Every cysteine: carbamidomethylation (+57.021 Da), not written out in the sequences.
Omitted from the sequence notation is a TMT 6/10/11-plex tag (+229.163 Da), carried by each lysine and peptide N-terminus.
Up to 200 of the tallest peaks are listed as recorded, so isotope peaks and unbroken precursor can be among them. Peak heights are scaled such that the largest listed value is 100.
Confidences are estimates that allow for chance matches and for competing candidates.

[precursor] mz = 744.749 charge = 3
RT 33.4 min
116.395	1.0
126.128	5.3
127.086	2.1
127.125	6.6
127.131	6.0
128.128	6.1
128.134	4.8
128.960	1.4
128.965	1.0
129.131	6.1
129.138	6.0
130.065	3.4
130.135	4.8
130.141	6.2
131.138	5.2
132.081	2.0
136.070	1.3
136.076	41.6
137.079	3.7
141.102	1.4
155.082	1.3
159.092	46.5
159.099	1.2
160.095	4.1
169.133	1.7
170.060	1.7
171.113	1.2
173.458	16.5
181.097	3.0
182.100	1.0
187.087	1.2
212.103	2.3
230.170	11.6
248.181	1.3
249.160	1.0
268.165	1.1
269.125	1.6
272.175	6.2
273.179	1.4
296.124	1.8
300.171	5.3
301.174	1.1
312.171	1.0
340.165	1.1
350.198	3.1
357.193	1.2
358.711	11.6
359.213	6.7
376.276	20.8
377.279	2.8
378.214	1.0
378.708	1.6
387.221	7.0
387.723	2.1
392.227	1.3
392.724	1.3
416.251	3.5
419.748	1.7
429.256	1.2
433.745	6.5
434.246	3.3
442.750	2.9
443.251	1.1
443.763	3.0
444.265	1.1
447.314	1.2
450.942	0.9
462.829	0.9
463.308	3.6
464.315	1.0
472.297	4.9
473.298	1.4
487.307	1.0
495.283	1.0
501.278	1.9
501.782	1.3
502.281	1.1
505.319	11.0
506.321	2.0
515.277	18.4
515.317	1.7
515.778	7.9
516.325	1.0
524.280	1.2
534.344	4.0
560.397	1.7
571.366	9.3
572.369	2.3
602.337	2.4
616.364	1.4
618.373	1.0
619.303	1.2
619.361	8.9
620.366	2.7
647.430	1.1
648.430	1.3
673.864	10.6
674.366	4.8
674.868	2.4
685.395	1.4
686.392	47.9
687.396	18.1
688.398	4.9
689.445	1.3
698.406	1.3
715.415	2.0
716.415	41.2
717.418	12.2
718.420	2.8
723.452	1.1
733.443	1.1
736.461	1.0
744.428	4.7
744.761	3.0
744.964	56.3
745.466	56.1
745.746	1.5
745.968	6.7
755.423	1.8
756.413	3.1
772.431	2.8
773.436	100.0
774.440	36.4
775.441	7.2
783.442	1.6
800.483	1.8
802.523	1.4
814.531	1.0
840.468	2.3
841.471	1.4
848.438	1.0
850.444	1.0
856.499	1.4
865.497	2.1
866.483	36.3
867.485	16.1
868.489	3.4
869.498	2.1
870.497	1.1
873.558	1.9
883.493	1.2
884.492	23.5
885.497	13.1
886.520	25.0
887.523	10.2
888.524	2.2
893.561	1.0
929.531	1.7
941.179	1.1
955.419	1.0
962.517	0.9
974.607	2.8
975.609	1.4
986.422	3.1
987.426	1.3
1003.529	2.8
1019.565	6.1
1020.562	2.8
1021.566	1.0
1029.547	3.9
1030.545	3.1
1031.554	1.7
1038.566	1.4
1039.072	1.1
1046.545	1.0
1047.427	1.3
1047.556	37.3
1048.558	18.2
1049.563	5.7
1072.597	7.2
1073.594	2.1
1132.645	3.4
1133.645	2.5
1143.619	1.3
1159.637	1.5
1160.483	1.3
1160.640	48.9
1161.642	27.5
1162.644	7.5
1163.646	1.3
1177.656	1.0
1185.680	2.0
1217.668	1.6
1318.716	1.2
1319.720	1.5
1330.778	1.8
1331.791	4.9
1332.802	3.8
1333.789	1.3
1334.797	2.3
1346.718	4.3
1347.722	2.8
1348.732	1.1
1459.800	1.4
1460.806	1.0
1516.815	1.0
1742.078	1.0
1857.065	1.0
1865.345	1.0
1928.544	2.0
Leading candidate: EIVDPTYLWIGPNEK (99%)
Modified residues: only the fixed ones
Molecular formula: C99[13C]8H164N20[15N]2O29
Theoretical neutral mass: 2231.2244 Da
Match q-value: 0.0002
Protein: Zona pellucida-binding protein 2 (ZPBP2, Q6X784)
Location: 64-78
Fragment assignments: reporter = 126.128; internal GP-CO = 127.086; reporter = 127.125; reporter = 127.131; reporter = 128.128; reporter = 128.134; reporter = 129.131; reporter = 129.138; reporter = 130.135; reporter = 130.141; reporter = 131.138; Y immonium = 136.076; Y immonium M+1 = 137.079; internal GP = 155.082; W immonium = 159.092; W immonium M+1 = 160.095; internal IG = 171.113; internal PN = 212.103; whole tag = 230.170; internal IGP = 268.165; internal GPN = 269.125; internal LW-CO = 272.175; internal LW-CO M+1 = 273.179; internal LW = 300.171; internal LW M+1 = 301.174; y4-NH3++ = 350.198; internal WIG = 357.193; y4++ = 358.711; y4++ M+1 = 359.213; y1+ = 376.276; y1+ M+1 = 377.279; y5-H2O++ = 378.214; y5-NH3++ = 378.708; y5++ = 387.221; y5++ M+1 = 387.723; y6++ = 443.763; y6++ M+1 = 444.265; b2+ = 472.297; b2+ M+1 = 473.298; y2-H2O+ = 487.307; y2+ = 505.319; y2+ M+1 = 506.321; b3+ = 571.366; b3+ M+1 = 572.369; y3-NH3+ = 602.337; y3+ = 619.361; y3+ M+1 = 620.366; b4+ = 686.392; b4+ M+1 = 687.396; b4+ M+2 = 688.398; y4-H2O+ = 698.406; y4+ = 716.415; y4+ M+1 = 717.418; y4+ M+2 = 718.420; y5-H2O+ = 755.423; y5-NH3+ = 756.413; y5+ = 773.436; y5+ M+1 = 774.440; y5+ M+2 = 775.441; b5+ = 783.442; a6+ = 856.499; b6-H2O+ = 866.483; b6-H2O+ M+1 = 867.485; b6-H2O+ M+2 = 868.489; b6-H2O+ M+3 = 869.498; b6+ = 884.492; b6+ M+1 = 885.497; y6+ = 886.520; y6+ M+1 = 887.523; y6+ M+2 = 888.524; a7+ = 1019.565; a7+ M+1 = 1020.562; a7+ M+2 = 1021.566; b7-H2O+ = 1029.547; b7-H2O+ M+1 = 1030.545; b7-H2O+ M+2 = 1031.554; b7+ = 1047.556; b7+ M+1 = 1048.558; b7+ M+2 = 1049.563; y7+ = 1072.597; y7+ M+1 = 1073.594; a8+ = 1132.645; a8+ M+1 = 1133.645; b8+ = 1160.640; b8+ M+1 = 1161.642; b8+ M+2 = 1162.644; b8+ M+3 = 1163.646; y8+ = 1185.680; a9+ = 1318.716; a9+ M+1 = 1319.720; b9+ = 1346.718; b9+ M+1 = 1347.722; b9+ M+2 = 1348.732; b10+ = 1459.800; b10+ M+1 = 1460.806; b11+ = 1516.815
Probably co-isolated: WVTALELAK/2 at m/z 744.96, with y2+ = 447.314; b2+ = 515.317; y3+ = 560.397; b3+ = 616.364; b5+ = 800.483; y5+ = 802.523; y6+ = 873.558; b6+ = 929.531; y7+ = 974.607

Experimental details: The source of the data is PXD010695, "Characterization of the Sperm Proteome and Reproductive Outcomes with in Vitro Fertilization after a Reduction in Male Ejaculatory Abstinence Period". Source species: Homo sapiens. Conditions of this sample: material: sperm from semen; clinical group: normal. Peptides were generated by digestion with trypsin. Acquisition details: instrument Orbitrap Fusion, fragmentation HCD.